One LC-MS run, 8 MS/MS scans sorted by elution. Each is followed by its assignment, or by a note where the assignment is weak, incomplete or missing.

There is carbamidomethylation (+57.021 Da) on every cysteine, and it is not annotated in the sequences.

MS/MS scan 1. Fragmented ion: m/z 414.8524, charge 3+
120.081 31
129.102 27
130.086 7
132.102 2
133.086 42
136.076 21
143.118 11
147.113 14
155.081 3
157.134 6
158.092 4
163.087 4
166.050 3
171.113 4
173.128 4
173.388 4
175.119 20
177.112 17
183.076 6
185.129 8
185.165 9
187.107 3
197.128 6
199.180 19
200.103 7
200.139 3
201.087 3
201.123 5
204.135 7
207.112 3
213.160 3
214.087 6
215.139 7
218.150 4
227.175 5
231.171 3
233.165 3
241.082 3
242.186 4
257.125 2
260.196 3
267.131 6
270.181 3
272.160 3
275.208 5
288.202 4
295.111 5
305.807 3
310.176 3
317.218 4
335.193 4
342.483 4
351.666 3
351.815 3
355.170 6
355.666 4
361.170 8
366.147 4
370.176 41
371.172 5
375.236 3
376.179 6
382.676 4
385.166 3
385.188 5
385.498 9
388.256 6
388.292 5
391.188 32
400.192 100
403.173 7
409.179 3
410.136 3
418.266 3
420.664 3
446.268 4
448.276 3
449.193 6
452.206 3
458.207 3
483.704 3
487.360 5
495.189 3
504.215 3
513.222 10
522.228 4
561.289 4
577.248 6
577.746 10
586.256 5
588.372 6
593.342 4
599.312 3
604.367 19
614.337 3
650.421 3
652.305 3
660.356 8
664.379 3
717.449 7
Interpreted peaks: 175.12 -> y1, 288.20 -> y2, 375.24 -> y3, 446.27 -> y4, 593.34 -> y5, 664.38 -> y6, 522.23 -> y9^2, 586.26 -> y10^2, 200.10 -> b2, 158.09 -> y1-17, 449.19 -> y8-17^2, 513.22 -> y9-18^2, 577.25 -> y10-18^2, 577.75 -> y10-17^2, 183.08 -> b2-17, 409.18 -> parent-17^3, 120.08 -> imm. F
ID: AQEDPAFASIR with a calcium ion in place of two protons (+37.947 Da) (unlocalised)
ID confidence: 0.90

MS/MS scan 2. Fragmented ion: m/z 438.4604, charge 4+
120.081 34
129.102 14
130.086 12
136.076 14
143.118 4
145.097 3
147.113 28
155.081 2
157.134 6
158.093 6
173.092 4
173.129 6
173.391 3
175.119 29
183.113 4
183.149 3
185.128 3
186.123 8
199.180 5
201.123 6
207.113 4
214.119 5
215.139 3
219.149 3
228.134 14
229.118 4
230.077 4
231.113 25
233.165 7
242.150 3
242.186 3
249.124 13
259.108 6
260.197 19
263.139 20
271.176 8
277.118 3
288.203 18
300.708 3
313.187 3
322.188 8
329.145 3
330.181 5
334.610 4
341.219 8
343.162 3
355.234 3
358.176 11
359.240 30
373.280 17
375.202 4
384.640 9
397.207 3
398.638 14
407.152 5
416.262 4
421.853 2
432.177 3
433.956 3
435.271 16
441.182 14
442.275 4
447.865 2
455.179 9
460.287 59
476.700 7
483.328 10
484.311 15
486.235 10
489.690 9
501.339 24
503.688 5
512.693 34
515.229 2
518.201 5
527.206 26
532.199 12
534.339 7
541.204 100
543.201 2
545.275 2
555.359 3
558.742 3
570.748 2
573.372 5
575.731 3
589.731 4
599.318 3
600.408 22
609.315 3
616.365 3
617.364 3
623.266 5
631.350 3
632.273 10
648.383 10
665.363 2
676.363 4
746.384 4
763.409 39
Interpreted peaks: no assignments
ID: unknown

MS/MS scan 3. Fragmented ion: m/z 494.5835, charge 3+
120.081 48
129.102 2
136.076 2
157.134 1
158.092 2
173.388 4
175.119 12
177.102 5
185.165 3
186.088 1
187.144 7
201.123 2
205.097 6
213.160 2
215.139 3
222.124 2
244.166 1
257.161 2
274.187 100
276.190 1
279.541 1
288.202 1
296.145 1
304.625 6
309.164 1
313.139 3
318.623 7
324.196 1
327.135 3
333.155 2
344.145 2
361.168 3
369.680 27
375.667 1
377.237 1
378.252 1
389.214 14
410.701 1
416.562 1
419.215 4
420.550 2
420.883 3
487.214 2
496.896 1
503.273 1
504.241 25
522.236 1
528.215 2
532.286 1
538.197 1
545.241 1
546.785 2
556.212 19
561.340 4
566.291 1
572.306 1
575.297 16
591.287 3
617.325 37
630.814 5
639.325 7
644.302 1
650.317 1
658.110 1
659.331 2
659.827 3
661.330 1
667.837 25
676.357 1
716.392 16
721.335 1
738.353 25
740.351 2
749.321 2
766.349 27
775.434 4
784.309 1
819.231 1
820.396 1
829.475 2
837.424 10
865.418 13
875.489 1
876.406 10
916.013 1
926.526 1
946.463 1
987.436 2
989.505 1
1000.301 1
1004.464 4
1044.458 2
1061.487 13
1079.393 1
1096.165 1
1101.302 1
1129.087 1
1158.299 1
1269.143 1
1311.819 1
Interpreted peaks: no assignments
ID: no reliable match

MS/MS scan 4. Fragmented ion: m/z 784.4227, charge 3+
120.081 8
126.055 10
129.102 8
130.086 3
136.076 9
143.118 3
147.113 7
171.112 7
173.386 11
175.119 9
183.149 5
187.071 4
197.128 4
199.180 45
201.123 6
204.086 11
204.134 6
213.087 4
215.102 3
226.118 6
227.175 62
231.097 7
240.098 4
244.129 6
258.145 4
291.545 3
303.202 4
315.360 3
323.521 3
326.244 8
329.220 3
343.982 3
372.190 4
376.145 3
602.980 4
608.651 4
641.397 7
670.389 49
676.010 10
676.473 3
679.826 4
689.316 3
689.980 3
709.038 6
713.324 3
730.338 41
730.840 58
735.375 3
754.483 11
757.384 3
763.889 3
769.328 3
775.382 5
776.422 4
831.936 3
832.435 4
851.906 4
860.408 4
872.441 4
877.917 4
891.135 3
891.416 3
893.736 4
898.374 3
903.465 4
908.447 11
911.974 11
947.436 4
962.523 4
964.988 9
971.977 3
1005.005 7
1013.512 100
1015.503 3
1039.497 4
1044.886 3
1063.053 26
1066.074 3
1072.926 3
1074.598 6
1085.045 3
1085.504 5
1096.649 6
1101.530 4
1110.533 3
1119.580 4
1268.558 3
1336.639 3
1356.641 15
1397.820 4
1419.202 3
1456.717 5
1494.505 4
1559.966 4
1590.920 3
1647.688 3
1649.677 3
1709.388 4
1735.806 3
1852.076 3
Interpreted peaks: 175.12 -> y1, 670.39 -> y6, 872.44 -> y8, 908.45 -> y14^2, 964.99 -> y15^2, 1013.51 -> y16^2, 676.01 -> y16^3, 1063.05 -> y17^2, 709.04 -> y17^3, 1119.58 -> y18^2, 227.18 -> b2, 326.24 -> b3, 1005.01 -> y16-17^2, 832.44 -> b13-18^2, 199.18 -> a2, 197.13 -> int VP, 201.12 -> int IS, 213.09 -> int DP
ID: IIVPLN[+203.0794]NRENISDPTSPLR
ID confidence: 0.15
Competing matches: IIVPLNN[+203.0794]RENISDPTSPLR 0.10; IIVPLNNREN[+203.0794]ISDPTSPLR 0.10; something else 0.65
The site of the modification is ambiguous.

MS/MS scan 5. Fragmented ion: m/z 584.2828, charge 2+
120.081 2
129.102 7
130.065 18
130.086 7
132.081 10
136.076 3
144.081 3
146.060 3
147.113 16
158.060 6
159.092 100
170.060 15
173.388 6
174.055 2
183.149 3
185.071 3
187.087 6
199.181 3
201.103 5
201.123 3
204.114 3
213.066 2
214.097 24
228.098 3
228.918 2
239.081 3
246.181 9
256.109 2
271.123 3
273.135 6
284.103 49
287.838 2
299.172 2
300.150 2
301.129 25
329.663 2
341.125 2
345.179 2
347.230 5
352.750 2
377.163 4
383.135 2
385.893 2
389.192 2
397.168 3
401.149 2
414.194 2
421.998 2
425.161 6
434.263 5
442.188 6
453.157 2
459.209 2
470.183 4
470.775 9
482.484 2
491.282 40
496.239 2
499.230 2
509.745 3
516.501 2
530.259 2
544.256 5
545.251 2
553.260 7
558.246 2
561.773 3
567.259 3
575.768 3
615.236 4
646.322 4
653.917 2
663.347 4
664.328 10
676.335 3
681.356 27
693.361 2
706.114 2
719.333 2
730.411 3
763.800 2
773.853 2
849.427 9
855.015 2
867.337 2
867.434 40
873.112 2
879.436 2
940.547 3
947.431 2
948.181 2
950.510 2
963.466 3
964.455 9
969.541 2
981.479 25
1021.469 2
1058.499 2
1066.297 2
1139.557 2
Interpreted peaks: 147.11 -> y1, 246.18 -> y2, 347.23 -> y3, 434.26 -> y4, 491.28 -> y5, 681.36 -> y6, 867.43 -> y7, 981.48 -> y8, 301.13 -> b2, 129.10 -> y1-18, 130.09 -> y1-17, 663.35 -> y6-18, 664.33 -> y6-17, 849.43 -> y7-18, 963.47 -> y8-18, 964.46 -> y8-17, 284.10 -> b2-17, 470.18 -> b3-17, 273.14 -> a2, 575.77 -> parent-17^2, 201.12 -> int TV, 345.18 -> int GSTV, 377.16 -> int WW[+3.9949], 159.09 -> imm. W
ID: WNWW[+3.9949]GSTVK
ID confidence: 0.90
PTMs: oxidation to kynurenine on W4; Monoisotopic mass: 1166.5509 Da; Mass error: +0.1 ppm; Intensity explained: 61%; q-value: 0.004; Residues the ladder does not order: none

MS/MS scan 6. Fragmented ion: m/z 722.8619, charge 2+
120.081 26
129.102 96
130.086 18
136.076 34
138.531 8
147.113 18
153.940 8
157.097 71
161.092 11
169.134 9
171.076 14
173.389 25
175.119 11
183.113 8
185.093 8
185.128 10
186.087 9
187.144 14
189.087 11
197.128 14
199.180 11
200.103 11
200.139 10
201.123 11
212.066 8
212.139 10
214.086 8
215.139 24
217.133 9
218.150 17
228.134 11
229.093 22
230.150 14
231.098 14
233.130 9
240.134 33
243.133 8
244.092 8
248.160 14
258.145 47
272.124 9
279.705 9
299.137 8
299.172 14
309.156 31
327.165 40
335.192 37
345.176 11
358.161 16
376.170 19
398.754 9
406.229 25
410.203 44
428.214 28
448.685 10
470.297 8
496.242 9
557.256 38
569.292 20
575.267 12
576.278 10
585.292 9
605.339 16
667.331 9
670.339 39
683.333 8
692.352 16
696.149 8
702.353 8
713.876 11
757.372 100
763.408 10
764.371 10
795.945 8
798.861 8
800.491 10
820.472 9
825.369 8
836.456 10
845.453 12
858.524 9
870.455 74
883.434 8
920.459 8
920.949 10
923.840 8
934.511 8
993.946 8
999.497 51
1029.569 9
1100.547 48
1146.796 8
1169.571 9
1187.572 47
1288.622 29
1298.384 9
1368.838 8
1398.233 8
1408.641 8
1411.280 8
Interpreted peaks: 147.11 -> y1, 248.16 -> y2, 335.19 -> y3, 406.23 -> y4, 569.29 -> y5, 670.34 -> y6, 757.37 -> y7, 870.46 -> y8, 999.50 -> y9, 1100.55 -> y10, 1187.57 -> y11, 1288.62 -> y12, 157.10 -> b1, 258.15 -> b2, 345.18 -> b3, 575.27 -> b5, 130.09 -> y1-17, 1169.57 -> y11-18, 585.29 -> y11-18^2, 240.13 -> b2-18, 327.17 -> b3-18, 428.21 -> b4-18, 557.26 -> b5-18, 129.10 -> a1, 230.15 -> a2, 161.09 -> int TS-28, 171.08 -> int TS-18, 183.11 -> int LS-18, 189.09 -> int TS, 201.12 -> int LS, 215.14 -> int EL-28, 231.10 -> int TE, 243.13 -> int EL, 136.08 -> imm. Y
ID: [+43.0058]-LTSTELSTYASTK
ID confidence: 0.90
PTMs: carbamylation on the N-terminus; Monoisotopic mass: 1443.7093 Da; Mass error: -0.0 ppm; Intensity explained: 59%; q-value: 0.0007; Residues the ladder does not order: none

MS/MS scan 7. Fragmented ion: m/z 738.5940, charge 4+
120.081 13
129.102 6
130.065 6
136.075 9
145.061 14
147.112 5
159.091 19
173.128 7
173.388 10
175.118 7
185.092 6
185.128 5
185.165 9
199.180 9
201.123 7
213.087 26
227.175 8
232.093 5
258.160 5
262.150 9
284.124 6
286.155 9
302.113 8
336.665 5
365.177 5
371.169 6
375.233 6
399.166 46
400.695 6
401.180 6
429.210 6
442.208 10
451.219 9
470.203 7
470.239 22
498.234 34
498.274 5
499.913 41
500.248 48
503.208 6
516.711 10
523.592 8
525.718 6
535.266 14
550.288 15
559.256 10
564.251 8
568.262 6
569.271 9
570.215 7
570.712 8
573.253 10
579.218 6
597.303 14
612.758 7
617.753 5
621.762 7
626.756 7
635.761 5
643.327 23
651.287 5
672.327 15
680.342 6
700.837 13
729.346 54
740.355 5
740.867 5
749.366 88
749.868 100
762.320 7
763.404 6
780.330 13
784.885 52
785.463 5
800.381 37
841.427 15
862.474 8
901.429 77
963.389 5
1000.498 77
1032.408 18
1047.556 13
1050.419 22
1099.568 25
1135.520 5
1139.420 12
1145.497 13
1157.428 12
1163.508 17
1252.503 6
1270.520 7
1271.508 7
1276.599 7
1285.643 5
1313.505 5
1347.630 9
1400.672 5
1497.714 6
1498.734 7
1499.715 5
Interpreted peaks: no assignments
ID: unassigned

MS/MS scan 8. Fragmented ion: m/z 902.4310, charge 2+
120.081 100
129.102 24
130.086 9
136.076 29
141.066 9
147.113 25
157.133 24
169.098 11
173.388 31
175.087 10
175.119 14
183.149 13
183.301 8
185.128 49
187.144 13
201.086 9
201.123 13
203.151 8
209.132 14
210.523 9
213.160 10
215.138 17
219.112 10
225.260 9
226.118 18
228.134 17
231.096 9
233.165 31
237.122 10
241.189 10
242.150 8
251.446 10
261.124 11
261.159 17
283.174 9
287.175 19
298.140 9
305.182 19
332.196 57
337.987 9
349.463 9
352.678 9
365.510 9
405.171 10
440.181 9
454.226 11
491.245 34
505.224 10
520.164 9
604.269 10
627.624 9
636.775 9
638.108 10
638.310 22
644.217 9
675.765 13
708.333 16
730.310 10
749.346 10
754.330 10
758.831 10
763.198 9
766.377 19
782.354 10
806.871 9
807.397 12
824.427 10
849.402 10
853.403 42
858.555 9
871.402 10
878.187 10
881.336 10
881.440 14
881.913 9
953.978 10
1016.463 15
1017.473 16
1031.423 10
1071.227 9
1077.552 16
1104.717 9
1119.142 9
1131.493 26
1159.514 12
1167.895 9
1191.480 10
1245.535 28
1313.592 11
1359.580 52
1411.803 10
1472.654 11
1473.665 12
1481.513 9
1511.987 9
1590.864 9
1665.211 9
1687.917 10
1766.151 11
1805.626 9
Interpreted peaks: 147.11 -> y1, 305.18 -> y3, 491.25 -> y5, 638.31 -> y6, 766.38 -> y7, 853.40 -> y8, 1016.46 -> y9, 1131.49 -> y10, 1245.54 -> y11, 1359.58 -> y12, 1472.65 -> y13, 185.13 -> b2, 332.20 -> b3, 129.10 -> y1-18, 130.09 -> y1-17, 749.35 -> y7-17, 157.13 -> a2, 219.11 -> int AF, 228.13 -> int LN, 233.17 -> int FL-28, 261.16 -> int FL, 120.08 -> imm. F, 136.08 -> imm. Y, 1017.47 -> y9+i, 1473.67 -> y13+i
ID: LAFLNNDYSQFGT[+27.9949]GTK
ID confidence: 0.85
Competing matches: something else 0.15
PTMs: formylation on T13; Monoisotopic mass: 1802.8475 Da; Mass error: -0.0 ppm; Intensity explained: 46%; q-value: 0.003; Residues the ladder does not order: L1-A2, G12-T13, G14-T15

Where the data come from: Label-free metaproteomics of stool microbes from healthy volunteers and ulcerative colitis patients, run in parallel with 16S rRNA sequencing, to find proteins differing between the groups. A subset of samples was also enriched with a biotinylated fluorophosphonate probe to profile active serine hydrolases. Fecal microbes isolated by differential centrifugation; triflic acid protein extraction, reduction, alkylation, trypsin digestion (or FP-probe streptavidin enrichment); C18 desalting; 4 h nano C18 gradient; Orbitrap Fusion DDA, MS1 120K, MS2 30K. Experimental condition: organism: human gut microbiota; material: fecal microbes (stool). Digestion enzyme: trypsin. Fragment spectra were generated by HCD and measured on Orbitrap Fusion.